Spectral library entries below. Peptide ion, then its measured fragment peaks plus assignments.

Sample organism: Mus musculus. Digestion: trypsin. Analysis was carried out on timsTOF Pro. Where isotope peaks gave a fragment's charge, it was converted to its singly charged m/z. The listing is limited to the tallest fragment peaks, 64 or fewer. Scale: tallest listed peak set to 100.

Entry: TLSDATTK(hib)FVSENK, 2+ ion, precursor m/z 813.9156
302.172 1 b3
371.242 3
477.230 8 y4
484.321 2
489.234 1
514.290 2
576.299 4 y5
610.364 1
649.298 2
655.386 1
661.355 2
690.331 2 b7
723.366 7 y6
790.397 3
804.911 4 precursor-18^2
807.445 1
816.338 2
816.916 5
840.470 4
904.467 1 b8
937.498 4 y7
969.510 4
1038.546 5 y8
1140.594 1
1146.558 1
1150.609 2 b10
1183.644 1
1211.620 1
1242.617 1
1254.678 2
1254.690 1
1325.645 1 y11
1353.751 2
1394.670 3 y12-18
1412.688 10 y12
1521.730 1
1525.777 1 y13
1595.816 1
1609.817 10
1611.688 2
1626.829 100 precursor
1633.698 1
Assignment confidence: good, 90%